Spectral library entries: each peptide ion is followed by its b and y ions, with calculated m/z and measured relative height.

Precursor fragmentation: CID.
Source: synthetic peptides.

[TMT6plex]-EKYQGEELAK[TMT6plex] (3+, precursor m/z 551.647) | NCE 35
Mz 280.702 Int 2 [y3 2+]; Mz 345.223 Int 3 [y4 2+]; Mz 376.276 Int 66 [y1];
Mz 389.718 Int 3 [b4 2+]; Mz 409.745 Int 5 [y5 2+]; Mz 418.229 Int 3 [b5 2+];
Mz 438.255 Int 4 [y6 2+]; Mz 447.313 Int 100 [y2]; Mz 482.750 Int 14 [b6 2+];
Mz 487.308 Int 8 [b2]; Mz 502.285 Int 5 [y7 2+]; Mz 560.397 Int 34 [y3];
Mz 583.816 Int 4 [y8 2+]; Mz 603.814 Int 90 [b8 2+]; Mz 639.332 Int 64 [b9 2+];
Mz 650.371 Int 6 [b3]; Mz 689.440 Int 17 [y4]; Mz 778.430 Int 9 [b4];
Mz 818.482 Int 3 [y5]; Mz 835.451 Int 3 [b5]; Mz 875.504 Int 5 [y6];
Mz 964.494 Int 3 [b6]; Mz 1093.536 Int 1 [b7]

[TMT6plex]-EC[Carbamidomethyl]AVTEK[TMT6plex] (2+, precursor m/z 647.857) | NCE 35
Mz 359.213 Int 35 [b1]; Mz 376.276 Int 100 [y1]; Mz 388.739 Int 1 [y5 2+];
Mz 468.755 Int 4 [y6 2+]; Mz 505.318 Int 20 [y2]; Mz 519.243 Int 32 [b2];
Mz 590.281 Int 41 [b3]; Mz 606.366 Int 73 [y3]; Mz 689.349 Int 47 [b4];
Mz 705.434 Int 30 [y4]; Mz 776.472 Int 30 [y5]; Mz 790.397 Int 19 [b5];
Mz 919.439 Int 38 [b6]; Mz 936.502 Int 52 [y6]

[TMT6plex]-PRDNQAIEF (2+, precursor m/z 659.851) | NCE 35
Mz 295.129 Int 2 [y2]; Mz 356.701 Int 4 [b4 2+]; Mz 408.213 Int 2 [y3];
Mz 420.730 Int 15 [b5 2+]; Mz 456.248 Int 59 [b6 2+]; Mz 479.250 Int 2 [y4];
Mz 483.324 Int 1 [b2]; Mz 512.790 Int 48 [b7 2+]; Mz 577.312 Int 100 [b8 2+];
Mz 598.351 Int 62 [b3]; Mz 607.309 Int 2 [y5]; Mz 712.394 Int 4 [b4];
Mz 721.352 Int 7 [y6]; Mz 840.453 Int 4 [b5]; Mz 911.490 Int 14 [b6];
Mz 1024.574 Int 20 [b7]; Mz 1153.616 Int 3 [b8]

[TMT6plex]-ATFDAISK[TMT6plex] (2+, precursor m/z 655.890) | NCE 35
Mz 301.207 Int 19 [b1]; Mz 376.276 Int 20 [y1]; Mz 402.255 Int 17 [b2];
Mz 463.308 Int 44 [y2]; Mz 505.790 Int 2 [y7 2+]; Mz 549.323 Int 15 [b3];
Mz 576.392 Int 23 [y3]; Mz 664.350 Int 100 [b4]; Mz 735.387 Int 29 [b5];
Mz 762.456 Int 23 [y5]; Mz 848.472 Int 28 [b6]; Mz 909.524 Int 22 [y6];
Mz 935.504 Int 12 [b7]; Mz 1010.572 Int 33 [y7]

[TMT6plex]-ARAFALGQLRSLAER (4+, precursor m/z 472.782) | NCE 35
Mz 175.119 Int 8 [y1]; Mz 229.158 Int 4 [b2 2+]; Mz 301.207 Int 1 [b1];
Mz 373.729 Int 3 [b5 2+]; Mz 375.199 Int 5 [y3]; Mz 422.754 Int 1 [y7 2+];
Mz 430.271 Int 5 [b6 2+]; Mz 438.605 Int 11 [b10 3+]; Mz 457.308 Int 3 [b2];
Mz 458.782 Int 9 [b7 2+]; Mz 467.616 Int 3 [b11 3+]; Mz 486.783 Int 2 [y8 2+];
Mz 488.283 Int 4 [y4]; Mz 505.310 Int 7 [b12 3+]; Mz 515.294 Int 11 [y9 2+];
Mz 522.811 Int 16 [b8 2+]; Mz 528.989 Int 20 [b13 3+]; Mz 571.836 Int 100 [y10 2+];
Mz 575.315 Int 11 [y5]; Mz 579.353 Int 14 [b9 2+]; Mz 607.354 Int 9 [y11 2+];
Mz 675.414 Int 1 [b4]; Mz 680.888 Int 6 [y12 2+]; Mz 716.407 Int 6 [y13 2+];
Mz 757.462 Int 1 [b12 2+]; Mz 792.980 Int 3 [b13 2+]

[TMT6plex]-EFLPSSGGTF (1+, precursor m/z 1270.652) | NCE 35
Mz 359.213 Int 5 [b1]; Mz 506.281 Int 48 [b2]; Mz 619.365 Int 100 [b3];
Mz 652.294 Int 30 [y7]; Mz 716.418 Int 5 [b4]; Mz 765.378 Int 7 [y8];
Mz 803.450 Int 15 [b5]; Mz 890.482 Int 17 [b6]; Mz 912.446 Int 3 [y9];
Mz 947.504 Int 14 [b7]; Mz 1004.525 Int 17 [b8]; Mz 1105.573 Int 37 [b9]

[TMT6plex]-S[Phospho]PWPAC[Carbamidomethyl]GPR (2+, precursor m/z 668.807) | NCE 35
Mz 329.193 Int 2 [y3]; Mz 397.169 Int 39 [b1]; Mz 489.224 Int 4 [y4];
Mz 560.261 Int 2 [y5]; Mz 657.314 Int 21 [y6]; Mz 680.301 Int 8 [b3];
Mz 843.393 Int 2 [y7]; Mz 848.391 Int 3 [b5]; Mz 940.446 Int 100 [y8];
Mz 1008.421 Int 2 [b6]; Mz 1065.443 Int 6 [b7]

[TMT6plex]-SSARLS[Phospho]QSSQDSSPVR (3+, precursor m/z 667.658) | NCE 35
Mz 316.190 Int 5 [b4 2+]; Mz 317.202 Int 1 [b1]; Mz 371.240 Int 2 [y3];
Mz 372.732 Int 2 [b5 2+]; Mz 456.231 Int 1 [b6 2+]; Mz 458.272 Int 3 [y4];
Mz 475.271 Int 2 [b3]; Mz 520.260 Int 1 [b7 2+]; Mz 545.304 Int 36 [y5];
Mz 563.776 Int 2 [b8 2+]; Mz 629.259 Int 100 [y11 2+]; Mz 631.372 Int 2 [b4];
Mz 660.331 Int 1 [y6]; Mz 671.322 Int 5 [b10 2+]; Mz 728.835 Int 23 [b11 2+];
Mz 763.852 Int 3 [y13 2+]; Mz 772.351 Int 1 [b12 2+]; Mz 788.390 Int 4 [y7];
Mz 815.867 Int 1 [b13 2+]; Mz 864.394 Int 5 [b14 2+]; Mz 875.422 Int 9 [y8];
Mz 913.928 Int 3 [b15 2+]; Mz 962.454 Int 7 [y9]; Mz 1090.512 Int 5 [y10]

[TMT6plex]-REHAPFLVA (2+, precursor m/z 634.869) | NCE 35
Mz 362.209 Int 2 [b4 2+]; Mz 386.271 Int 2 [b1]; Mz 410.735 Int 3 [b5 2+];
Mz 484.269 Int 33 [b6 2+]; Mz 515.314 Int 3 [b2]; Mz 540.811 Int 100 [b7 2+];
Mz 546.329 Int 4 [y5]; Mz 590.345 Int 80 [b8 2+]; Mz 617.366 Int 2 [y6];
Mz 652.373 Int 4 [b3]; Mz 723.410 Int 12 [b4]; Mz 754.425 Int 2 [y7];
Mz 967.531 Int 2 [b6]; Mz 1080.615 Int 3 [b7]

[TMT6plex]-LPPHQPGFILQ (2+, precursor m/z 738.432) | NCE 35
Mz 260.160 Int 2 [y2]; Mz 343.254 Int 23 [b1]; Mz 373.245 Int 5 [y3];
Mz 401.742 Int 13 [b5 2+]; Mz 440.307 Int 2 [b2]; Mz 450.269 Int 1 [b6 2+];
Mz 478.779 Int 2 [b7 2+]; Mz 520.313 Int 11 [y4]; Mz 552.314 Int 41 [b8 2+];
Mz 608.856 Int 94 [b9 2+]; Mz 665.398 Int 100 [b10 2+]; Mz 674.419 Int 82 [b4];
Mz 802.477 Int 92 [b5]; Mz 939.505 Int 2 [y8]; Mz 956.552 Int 2 [b7];
Mz 1036.557 Int 1 [y9]; Mz 1103.620 Int 3 [b8]; Mz 1133.610 Int 26 [y10];
Mz 1216.704 Int 5 [b9]; Mz 1329.788 Int 4 [b10]